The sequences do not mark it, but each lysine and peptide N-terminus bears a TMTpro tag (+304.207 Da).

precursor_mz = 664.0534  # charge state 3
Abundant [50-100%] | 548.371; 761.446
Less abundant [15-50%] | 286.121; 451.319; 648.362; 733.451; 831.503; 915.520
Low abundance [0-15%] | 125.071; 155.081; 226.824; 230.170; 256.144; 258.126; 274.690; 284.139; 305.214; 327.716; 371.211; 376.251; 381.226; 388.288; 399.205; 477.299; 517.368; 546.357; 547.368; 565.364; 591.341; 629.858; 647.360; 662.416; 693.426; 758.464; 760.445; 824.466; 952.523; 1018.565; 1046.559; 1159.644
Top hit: ATGGGIPGMLPWPK - confident, 99%
Modified residues: only the fixed ones
Share of listed intensity explained: 82%
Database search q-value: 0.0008
Neutral mass: 1989.138 Da
Specificity: one end was not made by the enzyme
Fragment annotation: 155.081 internal PG, 256.144 internal PW-CO, 274.690 y2 2+, 284.139 internal PW, 286.121 internal PGM, 305.214 whole tag, 376.251 b1, 399.205 internal IPGM, 451.319 y1, 477.299 b2, 548.371 y2, 591.341 b4, 648.362 b5, 733.451 a6, 761.446 b6, 831.503 y4, 915.520 b8, 1018.565 a9, 1046.559 b9, 1159.644 b10

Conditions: Proteolysis: trypsin. Data were collected on Orbitrap Fusion Lumos.